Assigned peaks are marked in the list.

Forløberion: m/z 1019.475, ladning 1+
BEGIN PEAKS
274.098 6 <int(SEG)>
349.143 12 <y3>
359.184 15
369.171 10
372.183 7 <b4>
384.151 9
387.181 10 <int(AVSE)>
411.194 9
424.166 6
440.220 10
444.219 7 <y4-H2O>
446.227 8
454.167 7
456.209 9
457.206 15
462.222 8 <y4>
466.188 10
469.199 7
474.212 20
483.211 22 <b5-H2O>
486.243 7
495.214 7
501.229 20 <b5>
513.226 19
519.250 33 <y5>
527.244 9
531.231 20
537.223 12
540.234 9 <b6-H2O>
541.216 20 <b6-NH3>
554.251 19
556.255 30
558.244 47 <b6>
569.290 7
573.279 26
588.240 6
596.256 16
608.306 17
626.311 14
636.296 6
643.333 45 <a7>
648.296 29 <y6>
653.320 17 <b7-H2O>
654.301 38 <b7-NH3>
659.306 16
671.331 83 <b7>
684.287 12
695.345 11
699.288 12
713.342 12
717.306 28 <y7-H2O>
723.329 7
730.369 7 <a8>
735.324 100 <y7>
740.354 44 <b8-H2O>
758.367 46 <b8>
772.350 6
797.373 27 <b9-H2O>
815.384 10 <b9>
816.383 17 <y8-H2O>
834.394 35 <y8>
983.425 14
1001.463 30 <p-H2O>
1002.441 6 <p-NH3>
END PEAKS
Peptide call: NAVSEGLSGW, probability 0.99
Modified residues: none
Explained intensity: 63%
Cleavages seen: 8 of 9
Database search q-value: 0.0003
Protein: Ankyrin repeat and KH domain-containing protein 1 (ANKHD1, Q8IWZ3)
Protein's organism: Homo sapiens
Neutral mass: 1018.468 Da
Order taken from the database: N1-A2

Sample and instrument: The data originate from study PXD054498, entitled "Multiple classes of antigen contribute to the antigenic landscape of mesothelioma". In terms of species, the sample is from Homo sapiens. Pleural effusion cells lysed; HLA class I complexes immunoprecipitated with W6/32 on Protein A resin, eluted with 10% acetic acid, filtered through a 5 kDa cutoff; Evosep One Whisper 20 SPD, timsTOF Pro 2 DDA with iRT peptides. The sample: material: pleural effusion cells; clinical group: epithelioid malignant pleural mesothelioma; extract: HLA class I peptides (W6/32 immunoprecipitation). Enzyme: none (no digestion step). The instrument was Bruker Daltonics timsTOF series.